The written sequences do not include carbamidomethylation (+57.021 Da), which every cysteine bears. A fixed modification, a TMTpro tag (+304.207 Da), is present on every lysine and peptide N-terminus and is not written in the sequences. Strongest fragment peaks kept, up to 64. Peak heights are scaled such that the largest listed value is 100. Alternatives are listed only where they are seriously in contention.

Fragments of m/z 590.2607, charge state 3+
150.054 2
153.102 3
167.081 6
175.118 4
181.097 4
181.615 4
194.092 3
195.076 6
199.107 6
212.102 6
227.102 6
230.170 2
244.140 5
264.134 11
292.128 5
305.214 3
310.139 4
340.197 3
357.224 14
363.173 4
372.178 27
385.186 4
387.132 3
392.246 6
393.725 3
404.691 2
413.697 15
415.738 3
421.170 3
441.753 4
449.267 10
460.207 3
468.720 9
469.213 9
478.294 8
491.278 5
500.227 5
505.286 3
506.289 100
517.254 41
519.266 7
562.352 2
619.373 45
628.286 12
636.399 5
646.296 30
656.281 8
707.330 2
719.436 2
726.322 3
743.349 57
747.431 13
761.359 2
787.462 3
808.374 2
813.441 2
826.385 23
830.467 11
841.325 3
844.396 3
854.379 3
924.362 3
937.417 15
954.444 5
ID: SGGLQT(ph)PECLS(ph)R
P(correct): 99%
Theoretical neutral mass: 1767.7589 Da
Mass error: +0.8 ppm
Matched intensity: 64%
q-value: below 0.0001
From protein: Forkhead box protein K1 (FOXK1, P85037)
Position in protein: 431-442
Taxon: Homo sapiens
Precursor neutral mass: 1767.760 Da
Peak assignments: 175.118 -> y1; 199.107 -> PE-28 internal; 227.102 -> PE internal; 244.140 -> y2-98; 305.214 -> whole tag; 357.224 -> y3-98; 372.178 -> y6-98(2+); 387.132 -> PEC internal; 392.246 -> b1; 421.170 -> y6(2+); 449.267 -> b2; 478.294 -> a3; 506.289 -> b3; 517.254 -> y4-98; 619.373 -> b4; 646.296 -> y5-98; 719.436 -> a5; 743.349 -> y6-98; 747.431 -> b5; 830.467 -> b6-98; 841.325 -> y6; 924.362 -> y7-98

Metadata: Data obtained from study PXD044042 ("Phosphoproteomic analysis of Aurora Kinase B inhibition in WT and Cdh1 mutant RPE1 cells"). The analysed material came from Homo sapiens. Digestion enzyme: trypsin. Spectra were recorded on Orbitrap Eclipse using HCD fragmentation.